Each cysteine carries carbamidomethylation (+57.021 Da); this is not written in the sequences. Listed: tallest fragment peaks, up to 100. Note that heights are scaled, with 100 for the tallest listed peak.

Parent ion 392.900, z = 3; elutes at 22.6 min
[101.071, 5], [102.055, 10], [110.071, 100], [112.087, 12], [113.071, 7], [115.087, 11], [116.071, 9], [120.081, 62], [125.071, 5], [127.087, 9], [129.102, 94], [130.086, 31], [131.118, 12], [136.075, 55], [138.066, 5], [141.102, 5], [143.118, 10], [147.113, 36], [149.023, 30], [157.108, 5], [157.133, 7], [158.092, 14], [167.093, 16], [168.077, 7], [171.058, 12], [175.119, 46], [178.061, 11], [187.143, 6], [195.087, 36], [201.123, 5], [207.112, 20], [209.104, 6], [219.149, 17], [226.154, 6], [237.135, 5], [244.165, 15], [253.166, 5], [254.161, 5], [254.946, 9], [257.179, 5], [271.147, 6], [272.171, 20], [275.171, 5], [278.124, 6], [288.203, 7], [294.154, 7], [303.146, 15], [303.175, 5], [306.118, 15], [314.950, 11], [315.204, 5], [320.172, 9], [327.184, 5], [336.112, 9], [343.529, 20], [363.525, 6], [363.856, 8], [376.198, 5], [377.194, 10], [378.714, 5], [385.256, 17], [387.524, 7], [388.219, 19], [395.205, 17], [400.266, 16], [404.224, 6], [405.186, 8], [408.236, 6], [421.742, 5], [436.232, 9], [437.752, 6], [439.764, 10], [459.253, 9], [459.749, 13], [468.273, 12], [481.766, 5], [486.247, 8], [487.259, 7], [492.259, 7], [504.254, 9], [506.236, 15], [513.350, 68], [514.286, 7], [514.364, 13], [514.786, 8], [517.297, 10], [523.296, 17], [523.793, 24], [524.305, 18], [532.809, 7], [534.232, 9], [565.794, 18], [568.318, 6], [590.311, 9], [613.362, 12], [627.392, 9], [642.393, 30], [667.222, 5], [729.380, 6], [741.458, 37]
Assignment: LQGHVEPLRK
Assignment confidence: high
Mods: none
Elemental formula: C52H89N17O14
Calculated mass: 1175.6775 Da
Matched intensity: 35%
Bonds covered: 6 of 9
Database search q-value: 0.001
Measured neutral mass: 1175.678 Da
Residues the ladder does not order: L1-Q2, P7-R9
What each peak is:
147.113	y1
513.350	y4
257.179	y4++
642.393	y5
741.458	y6
439.764	y7++
468.273	y8++
436.232	b4
129.102	y1-H2O
130.086	y1-NH3
523.296	y9-H2O++
523.793	y9-NH3++
408.236	a4
294.154	internal GHV
101.071	immonium Q
102.055	immonium E
110.071	immonium H
112.087	immonium R-NH3

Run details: The origin of the sample is Homo sapiens. Experimental condition: strain: VCaP; material: prostate cancer cell line. Digest: trypsin. Mass spectrometer Q Exactive Plus, fragmentation HCD.